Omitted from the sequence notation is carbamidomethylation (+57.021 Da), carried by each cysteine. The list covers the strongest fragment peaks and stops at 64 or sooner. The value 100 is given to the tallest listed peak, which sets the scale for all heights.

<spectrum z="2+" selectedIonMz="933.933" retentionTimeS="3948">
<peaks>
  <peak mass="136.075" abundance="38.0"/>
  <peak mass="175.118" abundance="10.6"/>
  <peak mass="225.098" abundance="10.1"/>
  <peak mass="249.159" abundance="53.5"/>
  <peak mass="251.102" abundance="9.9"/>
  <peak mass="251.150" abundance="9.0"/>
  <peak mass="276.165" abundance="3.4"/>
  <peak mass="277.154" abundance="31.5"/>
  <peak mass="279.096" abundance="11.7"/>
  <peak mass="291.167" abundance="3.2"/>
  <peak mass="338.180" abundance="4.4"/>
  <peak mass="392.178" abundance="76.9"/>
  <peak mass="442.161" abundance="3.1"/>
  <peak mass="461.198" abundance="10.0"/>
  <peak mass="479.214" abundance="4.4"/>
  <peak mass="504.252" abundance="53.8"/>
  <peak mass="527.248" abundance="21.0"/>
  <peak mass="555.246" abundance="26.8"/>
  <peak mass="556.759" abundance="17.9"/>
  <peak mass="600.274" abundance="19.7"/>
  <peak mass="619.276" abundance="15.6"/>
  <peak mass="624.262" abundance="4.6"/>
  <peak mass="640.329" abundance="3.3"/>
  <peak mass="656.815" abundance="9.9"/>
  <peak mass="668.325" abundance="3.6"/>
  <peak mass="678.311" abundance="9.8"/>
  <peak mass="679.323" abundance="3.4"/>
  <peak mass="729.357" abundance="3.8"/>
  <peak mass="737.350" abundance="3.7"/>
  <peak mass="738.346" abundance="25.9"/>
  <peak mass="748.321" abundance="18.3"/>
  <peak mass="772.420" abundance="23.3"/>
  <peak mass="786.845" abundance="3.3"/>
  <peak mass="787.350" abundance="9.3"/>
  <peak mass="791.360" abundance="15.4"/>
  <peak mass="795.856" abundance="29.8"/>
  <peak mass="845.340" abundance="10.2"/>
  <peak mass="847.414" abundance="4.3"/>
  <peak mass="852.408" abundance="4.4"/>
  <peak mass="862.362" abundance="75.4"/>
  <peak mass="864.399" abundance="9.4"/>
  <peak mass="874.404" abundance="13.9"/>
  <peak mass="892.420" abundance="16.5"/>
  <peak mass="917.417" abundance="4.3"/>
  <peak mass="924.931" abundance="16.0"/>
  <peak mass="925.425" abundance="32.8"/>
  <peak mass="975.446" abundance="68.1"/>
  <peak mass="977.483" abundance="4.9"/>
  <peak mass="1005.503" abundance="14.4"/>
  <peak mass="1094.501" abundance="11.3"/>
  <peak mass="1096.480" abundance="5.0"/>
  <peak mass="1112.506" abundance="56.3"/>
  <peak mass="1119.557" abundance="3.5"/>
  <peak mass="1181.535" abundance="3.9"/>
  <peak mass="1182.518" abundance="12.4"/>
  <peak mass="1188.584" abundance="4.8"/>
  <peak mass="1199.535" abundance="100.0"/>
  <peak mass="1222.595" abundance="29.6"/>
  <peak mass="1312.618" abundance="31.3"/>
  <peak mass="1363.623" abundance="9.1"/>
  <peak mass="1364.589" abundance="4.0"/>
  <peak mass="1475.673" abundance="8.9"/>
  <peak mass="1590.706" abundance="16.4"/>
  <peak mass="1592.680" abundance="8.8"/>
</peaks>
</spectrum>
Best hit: YIDYLSHLNEDNNTR [99%]
Modified residues: none
Molecular formula: C80H119N23O29
Bonds covered: 13 of 14
Protein: Cleavage stimulation factor subunit 3 (CSTF3, Q12996)
Residues: 450-464
Assignments:
- 1199.535: y(10)
- 392.178: b(3)
- 862.362: y(7)
- 975.446: y(8)
- 1112.506: y(9)
- 504.252: y(4)
- 249.159: a(2)
- 136.075: imm Y
- 925.425: prec-NH3(2+)
- 277.154: b(2)
- 1312.618: y(11)
- 795.856: y(13)(2+)
- 555.246: b(4)
- 738.346: y(12)(2+)
- 527.248: a(4)
- 600.274: y(10)(2+)
- 748.321: y(6)
- 556.759: y(9)(2+)
- 892.420: b(7)
- 1590.706: y(13)
- 924.931: prec-H2O(2+)
- 619.276: y(5)
- 1005.503: b(8)
- 874.404: b(7)-H2O
- 1182.518: y(10)-NH3
- 279.096: internal-DY
- 1094.501: y(9)-H2O
- 175.118: y(1)
- 845.340: y(7)-NH3
- 225.098: internal-SH
- 656.815: y(11)(2+)
- 251.102: internal-DY-CO
- 787.350: b(13)-H2O(2+)
- 1363.623: b(11)
- 251.150: internal-HL
- 1475.673: y(12)
- 338.180: internal-LSH
- 479.214: y(8)-H2O(2+)
- 852.408: y(14)(2+)
- 1181.535: y(10)-H2O
- 737.350: b(6)-H2O
- 668.325: b(5)
- 1119.557: b(9)
- 276.165: y(2)
- 640.329: a(5)
- 786.845: y(13)-H2O(2+)

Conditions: The sample material stems from Homo sapiens. Experimental condition: strain: K562; treatment: none (nuclear proteome); extract: nuclear extract, FASP digest; method: label-free, SAX fractionation; fraction: SAX pH 4. Fragmentation used: HCD.